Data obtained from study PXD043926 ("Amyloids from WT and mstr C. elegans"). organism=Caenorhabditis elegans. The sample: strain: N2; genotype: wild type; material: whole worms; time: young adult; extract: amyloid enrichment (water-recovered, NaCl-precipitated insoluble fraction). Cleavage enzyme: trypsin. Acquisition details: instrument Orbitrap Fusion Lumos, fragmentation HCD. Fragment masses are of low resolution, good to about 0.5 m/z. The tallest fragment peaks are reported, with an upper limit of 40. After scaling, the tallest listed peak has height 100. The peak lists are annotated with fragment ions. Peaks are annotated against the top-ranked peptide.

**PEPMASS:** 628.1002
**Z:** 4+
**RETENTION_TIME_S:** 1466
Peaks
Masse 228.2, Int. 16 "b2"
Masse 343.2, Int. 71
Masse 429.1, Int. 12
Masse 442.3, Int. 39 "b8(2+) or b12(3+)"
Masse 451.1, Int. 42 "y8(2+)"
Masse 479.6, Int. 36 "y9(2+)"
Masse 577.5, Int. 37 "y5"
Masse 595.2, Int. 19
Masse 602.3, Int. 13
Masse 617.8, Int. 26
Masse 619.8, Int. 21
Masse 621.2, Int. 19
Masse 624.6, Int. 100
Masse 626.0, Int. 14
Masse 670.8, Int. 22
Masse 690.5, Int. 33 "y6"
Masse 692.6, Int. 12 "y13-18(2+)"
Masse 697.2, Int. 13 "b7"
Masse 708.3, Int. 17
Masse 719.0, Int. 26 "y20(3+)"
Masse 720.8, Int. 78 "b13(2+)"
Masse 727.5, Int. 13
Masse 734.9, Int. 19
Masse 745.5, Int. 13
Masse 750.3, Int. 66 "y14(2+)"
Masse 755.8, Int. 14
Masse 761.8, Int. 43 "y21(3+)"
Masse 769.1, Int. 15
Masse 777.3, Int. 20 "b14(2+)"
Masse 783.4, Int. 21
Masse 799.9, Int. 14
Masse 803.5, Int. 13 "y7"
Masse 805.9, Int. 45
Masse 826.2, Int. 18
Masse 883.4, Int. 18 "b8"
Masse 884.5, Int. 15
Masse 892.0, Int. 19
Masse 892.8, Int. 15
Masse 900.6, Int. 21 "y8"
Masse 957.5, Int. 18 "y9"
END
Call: NLKVNAGWKPDTDIGPLISKQSK
Probability correct: 99%
Next best: nothing close
Elemental formula: C112H185N31O34; Calculated mass: 2508.3700 Da; Intensity explained: 49%; Bond coverage: 11 of 22; Protein match: Probable methylmalonate-semialdehyde/malonate-semialdehyde dehydrogenase [acylating], mitochondrial (alh-8, P52713); Location: 332-354; Order not shown by the fragments: N1-L2, V4-G7, P10-D13, S19-K23